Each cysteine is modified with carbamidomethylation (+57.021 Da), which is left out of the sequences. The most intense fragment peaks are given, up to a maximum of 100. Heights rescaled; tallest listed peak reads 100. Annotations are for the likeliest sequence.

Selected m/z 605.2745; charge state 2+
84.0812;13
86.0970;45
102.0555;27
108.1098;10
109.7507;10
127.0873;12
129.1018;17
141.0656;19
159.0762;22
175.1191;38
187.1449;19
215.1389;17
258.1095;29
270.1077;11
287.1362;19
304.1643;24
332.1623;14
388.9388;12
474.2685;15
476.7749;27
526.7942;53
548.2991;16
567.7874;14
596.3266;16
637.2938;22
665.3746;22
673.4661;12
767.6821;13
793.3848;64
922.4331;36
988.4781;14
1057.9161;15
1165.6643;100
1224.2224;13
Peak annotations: E immonium at 102.0555; b2-18 at 141.0656; b2 at 159.0762; y1 at 175.1191; b3-18 at 270.1077; y2-17 at 287.1362; y2 at 304.1643; y4 at 474.2685; y5 at 637.2938; y7 at 793.3848; y8 at 922.4331
Proposed peptides:
- ASEEGVM[+31.9898]VAER, 90%
Elemental formula: C47H80N14O21S
Calculated monoisotopic mass: 1208.5343 Da
Cleavages seen: 7 of 10
From protein: Dihydrolipoyl dehydrogenase (lpdG, Q9I3D1)
Position in protein: 330-340
Protein's organism: Pseudomonas aeruginosa
Measured neutral mass: 1208.534 Da

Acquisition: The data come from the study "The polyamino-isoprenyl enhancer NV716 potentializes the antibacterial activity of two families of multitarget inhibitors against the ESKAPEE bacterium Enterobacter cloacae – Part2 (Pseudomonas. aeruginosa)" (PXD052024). Sample origin: Pseudomonas aeruginosa BWHPSA046. Lysate (1 mg/mL) incubated with CyC32yne 200 µM or DMSO overnight; click reaction with desthiobiotin-PEG3-azide; acetone precipitation; streptavidin enrichment; in-gel trypsin digestion; nanoLC-MS/MS on Q Exactive Plus (HCD). Recorded for this sample: strain: PAO1; material: total cell lysate; extract: streptavidin enrichment of desthiobiotin-clicked proteins. Digestion enzyme: trypsin. The mass spectrometer was Q Exactive Plus. Where isotope peaks gave a fragment's charge, it was converted to its singly charged m/z.